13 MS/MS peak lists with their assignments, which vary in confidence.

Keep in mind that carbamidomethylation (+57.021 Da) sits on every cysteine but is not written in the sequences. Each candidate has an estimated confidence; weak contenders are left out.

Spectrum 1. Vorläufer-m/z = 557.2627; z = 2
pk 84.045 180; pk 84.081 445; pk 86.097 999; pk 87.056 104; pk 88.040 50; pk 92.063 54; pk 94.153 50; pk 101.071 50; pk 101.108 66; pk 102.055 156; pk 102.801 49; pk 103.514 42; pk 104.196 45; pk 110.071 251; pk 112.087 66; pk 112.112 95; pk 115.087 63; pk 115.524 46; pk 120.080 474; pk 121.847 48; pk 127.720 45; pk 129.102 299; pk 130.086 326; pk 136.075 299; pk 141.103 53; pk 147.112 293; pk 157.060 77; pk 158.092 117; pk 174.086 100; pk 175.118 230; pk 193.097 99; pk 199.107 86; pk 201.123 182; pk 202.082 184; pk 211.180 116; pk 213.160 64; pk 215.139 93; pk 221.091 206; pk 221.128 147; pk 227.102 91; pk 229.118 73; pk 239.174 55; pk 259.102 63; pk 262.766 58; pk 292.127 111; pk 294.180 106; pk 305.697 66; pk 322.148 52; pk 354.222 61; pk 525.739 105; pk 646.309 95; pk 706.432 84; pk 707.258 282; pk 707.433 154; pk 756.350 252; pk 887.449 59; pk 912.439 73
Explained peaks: y(1) +K at 147.112, y(2) +F at 294.180, y(6) at 756.350, y(8) +GV at 912.439, b(2) +NS at 202.082, b(3) +G at 259.102, b(7) at 707.258, y(1)-H2O at 129.102, y(1)-NH3 at 130.086, a(1) at 87.056, a(2) at 174.086, Imm-K-NH3 at 84.081, Imm-L/I at 86.097, Imm-D at 88.040, Imm-K at 101.108, Imm-F at 120.080
Peptide call: NSGVPDDIFK plus a sodium ion in place of a proton (+21.982 Da), site not determined
Match confidence: 0.90
From protein: Protein flightless-1 homolog (Flii, Q5RKI5)
Position in protein: 93-102

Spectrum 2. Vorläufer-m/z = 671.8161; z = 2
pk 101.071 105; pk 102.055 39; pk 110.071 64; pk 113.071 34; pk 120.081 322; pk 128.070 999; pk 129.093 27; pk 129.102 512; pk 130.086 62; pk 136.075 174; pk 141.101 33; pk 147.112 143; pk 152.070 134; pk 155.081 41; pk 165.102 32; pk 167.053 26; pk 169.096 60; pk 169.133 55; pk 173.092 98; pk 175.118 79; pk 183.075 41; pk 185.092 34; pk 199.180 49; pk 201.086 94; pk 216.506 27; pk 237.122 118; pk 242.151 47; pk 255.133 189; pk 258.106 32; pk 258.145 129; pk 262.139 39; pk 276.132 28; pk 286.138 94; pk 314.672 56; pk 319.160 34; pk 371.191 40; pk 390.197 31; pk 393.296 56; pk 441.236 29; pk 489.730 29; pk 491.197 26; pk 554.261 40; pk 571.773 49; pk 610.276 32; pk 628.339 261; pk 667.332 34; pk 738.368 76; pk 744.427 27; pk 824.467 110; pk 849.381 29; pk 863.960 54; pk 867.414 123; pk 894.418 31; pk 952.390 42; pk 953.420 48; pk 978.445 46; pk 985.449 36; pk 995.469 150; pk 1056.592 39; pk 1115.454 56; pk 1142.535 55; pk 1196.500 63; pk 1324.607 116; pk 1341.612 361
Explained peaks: -
Peptide call: no peptide assigned

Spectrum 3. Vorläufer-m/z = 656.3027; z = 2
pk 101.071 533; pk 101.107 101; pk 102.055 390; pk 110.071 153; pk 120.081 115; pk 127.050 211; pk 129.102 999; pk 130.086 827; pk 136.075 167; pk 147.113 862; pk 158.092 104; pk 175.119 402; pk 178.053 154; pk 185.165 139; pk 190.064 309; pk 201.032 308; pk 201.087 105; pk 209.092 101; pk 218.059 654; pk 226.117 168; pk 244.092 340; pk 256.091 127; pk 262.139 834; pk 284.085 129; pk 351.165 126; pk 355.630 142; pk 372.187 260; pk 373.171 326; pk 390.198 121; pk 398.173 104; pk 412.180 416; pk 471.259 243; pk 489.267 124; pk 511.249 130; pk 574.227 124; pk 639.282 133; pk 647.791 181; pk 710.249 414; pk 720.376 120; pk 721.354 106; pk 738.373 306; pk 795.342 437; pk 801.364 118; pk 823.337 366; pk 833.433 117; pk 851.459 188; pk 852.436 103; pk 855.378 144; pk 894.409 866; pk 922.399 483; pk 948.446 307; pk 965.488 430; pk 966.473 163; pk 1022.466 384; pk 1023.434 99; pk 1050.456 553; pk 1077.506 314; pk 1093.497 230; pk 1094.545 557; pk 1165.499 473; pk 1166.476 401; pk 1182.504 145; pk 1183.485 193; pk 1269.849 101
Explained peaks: -
Peptide call: none found

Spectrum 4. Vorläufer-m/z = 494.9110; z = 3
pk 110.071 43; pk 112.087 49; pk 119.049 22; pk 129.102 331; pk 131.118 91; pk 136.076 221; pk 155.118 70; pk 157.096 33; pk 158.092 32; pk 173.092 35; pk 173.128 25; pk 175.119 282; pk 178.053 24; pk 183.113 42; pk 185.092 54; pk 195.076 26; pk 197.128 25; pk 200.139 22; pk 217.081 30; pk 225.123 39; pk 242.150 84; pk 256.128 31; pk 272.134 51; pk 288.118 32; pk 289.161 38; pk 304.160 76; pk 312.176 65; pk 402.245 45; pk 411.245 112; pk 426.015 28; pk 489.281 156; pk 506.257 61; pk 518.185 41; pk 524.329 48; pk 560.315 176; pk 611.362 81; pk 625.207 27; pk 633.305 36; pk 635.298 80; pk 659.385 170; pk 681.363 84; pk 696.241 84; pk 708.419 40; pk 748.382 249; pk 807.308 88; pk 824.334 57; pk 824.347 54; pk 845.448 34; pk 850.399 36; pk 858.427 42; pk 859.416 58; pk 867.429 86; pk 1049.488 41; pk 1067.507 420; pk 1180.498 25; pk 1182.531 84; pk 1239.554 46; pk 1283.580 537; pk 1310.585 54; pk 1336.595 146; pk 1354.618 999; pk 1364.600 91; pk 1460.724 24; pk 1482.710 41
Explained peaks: y(1) +R at 175.119, y(2) +N at 289.161, y(3) +L at 402.245, y(4) +S at 489.281, y(5) +A at 560.315, y(6) +V at 659.385, y(8) +AD at 845.448, y(10) +AE(na) at 1067.507, y(11) +D at 1182.531, y(12) +T at 1283.580, y(13) +A at 1354.618, b(2) +KA at 200.139, b(8) at 824.334, y(1)-NH3 at 158.092, y(2)-NH3 at 272.134, y(10)-H2O at 1049.488, b(2)-NH3 at 183.113, b(8)-NH3 at 807.308, precursor at 1482.710, int AT at 173.092, int TD at 217.081, int ATD at 288.118, Imm-R-NH3 at 112.087
Peptide call: KATDAEADVASLNR + a sodium ion in place of a proton (+21.982 Da) (site open)
Match confidence: 0.90

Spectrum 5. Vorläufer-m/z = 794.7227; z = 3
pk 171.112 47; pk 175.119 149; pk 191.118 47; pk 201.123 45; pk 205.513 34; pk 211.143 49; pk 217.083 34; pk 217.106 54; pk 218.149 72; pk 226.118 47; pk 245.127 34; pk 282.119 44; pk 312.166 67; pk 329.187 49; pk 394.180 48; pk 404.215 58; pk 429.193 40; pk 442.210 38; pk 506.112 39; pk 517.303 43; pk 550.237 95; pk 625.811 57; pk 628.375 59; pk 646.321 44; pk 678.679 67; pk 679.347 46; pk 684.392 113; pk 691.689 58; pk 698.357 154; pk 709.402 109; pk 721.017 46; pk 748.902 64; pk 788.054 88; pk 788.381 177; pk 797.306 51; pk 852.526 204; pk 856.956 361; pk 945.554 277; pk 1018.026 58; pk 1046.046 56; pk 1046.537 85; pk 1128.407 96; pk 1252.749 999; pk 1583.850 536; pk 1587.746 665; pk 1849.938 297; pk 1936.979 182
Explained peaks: y(1) +R at 175.119, y(3) +PG at 329.187, y(8) at 852.526, y(11) +FPR at 1252.749, y(12)²⁺ +D at 684.392, y(13)²⁺ +E at 748.902, y(14) +S at 1583.850, y(15)²⁺ +E at 856.956, y(16) +H at 1849.938, y(17) +S at 1936.979, y(19)²⁺ +GP at 1046.046, b(8) at 797.306, b(11) +SED at 1128.407, y(3)-NH3 at 312.166, precursor-H2O³⁺ at 788.054, precursor-NH3³⁺ at 788.381, int VT at 201.123, int PL at 211.143, int ES at 217.083, int FP at 245.127
Peptide call: SSDGPSHESEDFPRPLVTLPGR selected as M+2
Match confidence: 0.99
Theoretical neutral mass: 2379.1455 Da
Explained intensity: 60%
From protein: Splicing factor 1 (Sf1, A0A8I6G7I2)
Position in protein: 601-622

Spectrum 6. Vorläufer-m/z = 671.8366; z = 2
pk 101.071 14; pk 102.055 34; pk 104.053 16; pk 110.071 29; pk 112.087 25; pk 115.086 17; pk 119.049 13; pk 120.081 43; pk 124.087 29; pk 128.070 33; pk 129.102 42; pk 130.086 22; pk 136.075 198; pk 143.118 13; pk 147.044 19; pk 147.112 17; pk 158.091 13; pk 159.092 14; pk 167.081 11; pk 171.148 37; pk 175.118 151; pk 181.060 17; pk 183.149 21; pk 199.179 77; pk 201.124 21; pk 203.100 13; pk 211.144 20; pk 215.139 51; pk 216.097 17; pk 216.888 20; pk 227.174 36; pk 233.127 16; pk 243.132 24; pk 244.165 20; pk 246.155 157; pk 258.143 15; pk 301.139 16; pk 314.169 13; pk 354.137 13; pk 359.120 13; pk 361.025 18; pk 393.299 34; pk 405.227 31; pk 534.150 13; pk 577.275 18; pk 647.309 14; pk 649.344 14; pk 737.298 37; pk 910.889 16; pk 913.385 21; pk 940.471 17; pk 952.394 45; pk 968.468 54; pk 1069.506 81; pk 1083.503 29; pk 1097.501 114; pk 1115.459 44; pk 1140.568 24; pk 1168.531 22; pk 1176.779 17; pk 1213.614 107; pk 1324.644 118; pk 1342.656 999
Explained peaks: y(1) +R at 175.118, y(2) +A at 246.155, y(10) at 1213.614, b(2) +EL at 243.132, b(3) +A at 314.169, b(8) at 968.468, b(9) +E at 1097.501, b(10) +A at 1168.531, y(1)-NH3 at 158.091, y(7)-NH3 at 913.385, y(9)-NH3 at 1083.503, a(1) at 102.055, a(2) at 215.139, a(8) at 940.471, a(9) at 1069.506, precursor at 1342.656, Imm-Q at 101.071, Imm-R-NH3 at 112.087, Imm-Y at 136.075
Peptide call: ELAVQIYEEAR with a sodium ion in place of a proton (+21.982 Da) (unlocalised)
Match confidence: 0.90

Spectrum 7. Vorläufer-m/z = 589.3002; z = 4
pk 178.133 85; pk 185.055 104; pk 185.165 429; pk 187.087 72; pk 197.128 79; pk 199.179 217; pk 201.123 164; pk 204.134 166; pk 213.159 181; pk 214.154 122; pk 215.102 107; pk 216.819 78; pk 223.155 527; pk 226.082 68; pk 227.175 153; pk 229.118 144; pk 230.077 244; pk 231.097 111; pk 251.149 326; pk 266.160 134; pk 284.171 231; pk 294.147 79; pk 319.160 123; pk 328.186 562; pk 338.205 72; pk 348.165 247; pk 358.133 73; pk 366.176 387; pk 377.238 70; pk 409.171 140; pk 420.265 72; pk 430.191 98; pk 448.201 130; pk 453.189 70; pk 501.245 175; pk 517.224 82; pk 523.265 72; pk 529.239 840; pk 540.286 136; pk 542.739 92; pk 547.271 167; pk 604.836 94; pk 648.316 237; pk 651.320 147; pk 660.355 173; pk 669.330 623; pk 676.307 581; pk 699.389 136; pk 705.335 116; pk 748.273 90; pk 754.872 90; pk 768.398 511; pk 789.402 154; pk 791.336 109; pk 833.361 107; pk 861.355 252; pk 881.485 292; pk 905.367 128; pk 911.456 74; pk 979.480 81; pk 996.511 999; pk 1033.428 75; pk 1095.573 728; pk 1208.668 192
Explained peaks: y(2) +HK at 284.171, y(4) +QQ at 540.286, y(5) +E at 669.330, y(6) +V at 768.398, y(7) +L at 881.485, y(8) +D at 996.511, y(9) +V at 1095.573, y(10) +I at 1208.668, y(10)²⁺ at 604.836, b(2) +HI at 251.149, b(3) +D at 366.176, b(4) +Y at 529.239, b(5) +F at 676.307, b(6) +N(deam) at 791.336, b(7) +N at 905.367, b(7)²⁺ at 453.189, b(8) +Q at 1033.428, b(8)²⁺ at 517.224, y(2)-H2O at 266.160, y(4)-NH3 at 523.265, y(5)-H2O at 651.320, y(8)-NH3 at 979.480, b(3)-H2O at 348.165, a(2) at 223.155, a(4) at 501.245, a(5) at 648.316, int IV-CO at 185.165, int II-CO at 199.179, int ID-CO at 201.123, int IV at 213.159, int VD at 215.102, int II at 227.175, int ID at 229.118, int N(deam)N at 230.077, int IVD at 328.186, int N(deam)NQ at 358.133
Peptide call: HIDYFN(deam)NQIIVDLVEQQHK
Match confidence: 0.85
Other candidates: HIDYFNN(deam)QIIVDLVEQQHK [0.15]
Positional isomers that this scan does not fully resolve.
Theoretical neutral mass: 2353.1703 Da
Explained intensity: 77%
From protein: Unconventional myosin-Id (Myo1d, Q63357)
Position in protein: 432-450

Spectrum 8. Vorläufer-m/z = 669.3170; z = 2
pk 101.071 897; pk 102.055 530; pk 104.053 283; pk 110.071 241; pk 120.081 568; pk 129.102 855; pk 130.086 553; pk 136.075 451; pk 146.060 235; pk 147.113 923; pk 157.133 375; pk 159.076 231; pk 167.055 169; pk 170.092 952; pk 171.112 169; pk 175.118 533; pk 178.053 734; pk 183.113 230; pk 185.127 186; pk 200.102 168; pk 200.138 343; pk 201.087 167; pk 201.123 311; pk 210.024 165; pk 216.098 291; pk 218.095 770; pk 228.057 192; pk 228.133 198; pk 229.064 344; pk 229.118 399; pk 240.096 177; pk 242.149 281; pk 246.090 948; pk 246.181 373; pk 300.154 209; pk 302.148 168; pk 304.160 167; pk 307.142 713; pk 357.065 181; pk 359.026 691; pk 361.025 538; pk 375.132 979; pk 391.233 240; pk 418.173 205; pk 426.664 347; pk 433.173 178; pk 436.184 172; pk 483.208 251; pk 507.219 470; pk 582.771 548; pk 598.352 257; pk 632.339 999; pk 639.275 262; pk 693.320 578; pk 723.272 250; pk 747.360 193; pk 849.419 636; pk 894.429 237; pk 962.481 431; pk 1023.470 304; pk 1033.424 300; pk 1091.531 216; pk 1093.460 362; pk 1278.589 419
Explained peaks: y(1) +K at 147.113, y(2) +C at 307.142, y(3) +E at 436.184, y(4) +A at 507.219, y(6) +SV at 693.320, y(8) +GV at 849.419, y(10) +EI at 1091.531, b(2) +NM at 246.090, b(3) +E at 375.132, y(1)-H2O at 129.102, y(1)-NH3 at 130.086, y(3)-H2O at 418.173, b(2)-NH3 at 229.064, a(2) at 218.095, int EIG at 300.154, Imm-E at 102.055, Imm-M at 104.053
Peptide call: NMEIGVSVAECK selected as M+1
Match confidence: 0.99
Theoretical neutral mass: 1335.6163 Da
Explained intensity: 36%

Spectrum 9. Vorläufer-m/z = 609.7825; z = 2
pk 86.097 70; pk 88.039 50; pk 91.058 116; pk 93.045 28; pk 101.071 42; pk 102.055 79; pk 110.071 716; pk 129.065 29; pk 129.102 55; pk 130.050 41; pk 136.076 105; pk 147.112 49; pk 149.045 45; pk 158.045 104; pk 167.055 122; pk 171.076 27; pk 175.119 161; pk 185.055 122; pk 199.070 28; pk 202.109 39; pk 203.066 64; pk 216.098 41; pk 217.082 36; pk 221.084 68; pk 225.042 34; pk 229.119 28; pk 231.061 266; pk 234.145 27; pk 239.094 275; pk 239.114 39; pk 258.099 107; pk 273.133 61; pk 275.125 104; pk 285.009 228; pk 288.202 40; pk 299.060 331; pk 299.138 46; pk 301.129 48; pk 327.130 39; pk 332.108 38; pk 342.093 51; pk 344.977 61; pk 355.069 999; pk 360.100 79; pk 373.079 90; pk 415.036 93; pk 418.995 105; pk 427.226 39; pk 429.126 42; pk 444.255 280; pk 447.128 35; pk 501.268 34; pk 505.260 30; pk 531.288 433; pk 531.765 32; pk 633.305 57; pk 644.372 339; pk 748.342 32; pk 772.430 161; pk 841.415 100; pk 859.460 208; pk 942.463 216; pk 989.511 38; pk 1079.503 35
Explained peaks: y(1) +R at 175.119, y(4) +PAT at 444.255, y(5) +S at 531.288, y(6) +L at 644.372, y(7) +Q at 772.430, y(8) +S at 859.460, b(2) +N(deam)D at 231.061, b(3) +E at 360.100, y(4)-NH3 at 427.226, b(3)-H2O at 342.093, b(4)-H2O at 429.126, a(1) at 88.039, a(2) at 203.066, a(3) at 332.108, Imm-L/I at 86.097, Imm-Q at 101.071, Imm-E at 102.055
Peptide call: N(deam)DESQLSPATR
Match confidence: 0.99
Theoretical neutral mass: 1217.5524 Da
Explained intensity: 32%
From protein: Plectin (Plec, P30427)
Position in protein: 717-727

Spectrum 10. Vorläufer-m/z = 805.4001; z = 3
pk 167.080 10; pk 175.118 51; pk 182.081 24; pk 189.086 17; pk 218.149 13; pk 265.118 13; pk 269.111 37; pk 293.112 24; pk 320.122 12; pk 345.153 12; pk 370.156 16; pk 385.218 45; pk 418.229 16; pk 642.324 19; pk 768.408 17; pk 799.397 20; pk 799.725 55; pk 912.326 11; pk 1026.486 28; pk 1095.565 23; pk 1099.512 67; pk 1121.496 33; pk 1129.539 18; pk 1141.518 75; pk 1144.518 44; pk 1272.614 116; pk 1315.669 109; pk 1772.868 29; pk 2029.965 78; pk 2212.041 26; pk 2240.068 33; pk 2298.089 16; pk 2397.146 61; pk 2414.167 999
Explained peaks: y(1) +R at 175.118, y(7) at 768.408, y(16) at 1772.868, y(19) +GAE at 2029.965, y(21)²⁺ +ID at 1129.539, b(3) +RID at 385.218, b(6) +GAE at 642.324, b(10) at 1121.496, b(21) at 2240.068, precursor-H2O³⁺ at 799.397, precursor-NH3³⁺ at 799.725, precursor at 2414.167
Peptide call: RIDGAEWGVDLPSVEAQLGSHR with a sodium ion in place of a proton (+21.982 Da); the site is not settled
Match confidence: 0.40

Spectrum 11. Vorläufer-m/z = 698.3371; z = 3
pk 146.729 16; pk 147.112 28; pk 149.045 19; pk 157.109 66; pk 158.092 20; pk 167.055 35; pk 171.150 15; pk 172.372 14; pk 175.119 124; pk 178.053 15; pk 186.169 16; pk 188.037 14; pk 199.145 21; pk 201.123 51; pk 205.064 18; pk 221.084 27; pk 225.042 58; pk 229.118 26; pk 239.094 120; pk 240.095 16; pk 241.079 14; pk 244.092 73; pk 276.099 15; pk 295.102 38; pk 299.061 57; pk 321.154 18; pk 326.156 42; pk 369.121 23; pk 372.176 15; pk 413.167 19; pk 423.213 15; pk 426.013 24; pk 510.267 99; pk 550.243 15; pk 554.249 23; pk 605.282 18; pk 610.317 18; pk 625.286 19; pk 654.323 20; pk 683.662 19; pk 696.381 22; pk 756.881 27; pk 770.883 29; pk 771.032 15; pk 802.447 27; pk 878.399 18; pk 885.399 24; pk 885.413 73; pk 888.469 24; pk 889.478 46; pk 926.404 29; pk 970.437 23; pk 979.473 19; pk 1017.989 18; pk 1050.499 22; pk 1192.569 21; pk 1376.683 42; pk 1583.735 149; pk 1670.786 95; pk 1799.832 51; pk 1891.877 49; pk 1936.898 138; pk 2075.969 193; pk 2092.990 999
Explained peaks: y(1) +R at 175.119, y(4) +TAY at 510.267, y(14) at 1670.786, y(15) +E at 1799.832, y(16) +H at 1936.898, b(3) +RHE at 423.213, b(4) +M at 554.249, b(5)²⁺ +P at 326.156, b(7) +PH at 885.413, b(13) at 1583.735, y(1)-H2O at 157.109, y(1)-NH3 at 158.092, y(2)-NH3 at 321.154, precursor at 2092.990
Peptide call: RHEMPPHIYAITDTAYR, carrying a sodium ion in place of a proton (+21.982 Da) at an undetermined site
Match confidence: 0.90
From protein: Myosin-9 (Myh9, Q62812)
Position in protein: 143-159

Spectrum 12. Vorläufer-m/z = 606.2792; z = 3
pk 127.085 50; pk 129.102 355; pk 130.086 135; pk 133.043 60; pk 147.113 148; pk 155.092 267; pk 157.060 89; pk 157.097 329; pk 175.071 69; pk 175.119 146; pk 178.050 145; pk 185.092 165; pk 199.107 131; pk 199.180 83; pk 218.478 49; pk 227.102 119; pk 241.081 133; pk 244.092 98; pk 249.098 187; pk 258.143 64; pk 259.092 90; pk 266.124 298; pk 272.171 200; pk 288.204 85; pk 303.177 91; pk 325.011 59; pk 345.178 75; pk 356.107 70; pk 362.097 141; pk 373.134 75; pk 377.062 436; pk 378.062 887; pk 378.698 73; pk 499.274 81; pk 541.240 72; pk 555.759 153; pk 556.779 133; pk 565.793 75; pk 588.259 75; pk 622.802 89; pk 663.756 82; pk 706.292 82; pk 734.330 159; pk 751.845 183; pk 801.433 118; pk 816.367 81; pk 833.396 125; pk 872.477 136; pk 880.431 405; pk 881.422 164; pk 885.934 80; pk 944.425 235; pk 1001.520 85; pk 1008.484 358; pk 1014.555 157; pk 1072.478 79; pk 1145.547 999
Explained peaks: y(1) +K at 147.113, y(6) at 801.433, y(7) +A at 872.477, y(8) +E at 1001.520, y(10)²⁺ +DQ at 622.802, y(12)²⁺ +EE at 751.845, y(13)²⁺ +E at 816.367, b(2) +SP at 185.092, y(1)-H2O at 129.102, y(1)-NH3 at 130.086, y(2)-NH3 at 258.143, y(9)-NH3²⁺ at 556.779, a(2) at 157.097, Imm-C(cam) at 133.043
Peptide call: SPEEEDQEACRPLQK selected as M+1
Match confidence: 0.99
Theoretical neutral mass: 1814.8105 Da
Explained intensity: 22%
From protein: Nestin (Nes, P21263)
Position in protein: 685-699

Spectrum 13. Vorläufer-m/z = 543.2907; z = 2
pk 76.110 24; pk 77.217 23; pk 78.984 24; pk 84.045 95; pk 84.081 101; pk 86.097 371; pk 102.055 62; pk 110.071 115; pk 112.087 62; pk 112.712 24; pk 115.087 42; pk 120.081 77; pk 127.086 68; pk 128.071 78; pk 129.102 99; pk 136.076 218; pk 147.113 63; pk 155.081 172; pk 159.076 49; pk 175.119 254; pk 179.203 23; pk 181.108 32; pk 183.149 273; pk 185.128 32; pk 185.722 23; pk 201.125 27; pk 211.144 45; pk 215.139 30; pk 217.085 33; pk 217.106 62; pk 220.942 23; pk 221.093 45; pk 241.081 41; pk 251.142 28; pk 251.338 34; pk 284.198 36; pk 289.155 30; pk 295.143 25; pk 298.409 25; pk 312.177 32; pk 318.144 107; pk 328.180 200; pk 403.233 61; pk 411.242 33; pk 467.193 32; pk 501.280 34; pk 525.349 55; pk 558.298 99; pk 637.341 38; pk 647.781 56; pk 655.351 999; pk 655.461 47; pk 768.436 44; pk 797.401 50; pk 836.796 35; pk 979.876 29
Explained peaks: y(1) +R at 175.119, y(5) at 501.280, y(5)²⁺ at 251.142, y(6) +G at 558.298, y(7) +P at 655.351, y(7)²⁺ at 328.180, y(8) +L at 768.436, b(2) +YG at 221.093, b(3) +P at 318.144, y(7)-H2O at 637.341, int GP-CO at 127.086, int GP at 155.081, int AS at 159.076, int PL-CO at 183.149, int PL at 211.144, Imm-L/I at 86.097, Imm-R-NH3 at 112.087, Imm-Y at 136.076
Peptide call: YGPLPGPAASR
Match confidence: 0.99
Theoretical neutral mass: 1084.5665 Da
Explained intensity: 64%
From protein: Protein transport protein sec16 (Sec16a, A0A8I5ZTA3)
Position in protein: 496-506

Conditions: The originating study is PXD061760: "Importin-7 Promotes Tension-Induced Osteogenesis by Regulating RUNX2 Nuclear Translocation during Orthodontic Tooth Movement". Source organism: Rattus norvegicus. Proteolysis: trypsin. The spectra were recorded on Q Exactive. Charge deconvolution was applied to those fragments whose charge was readable.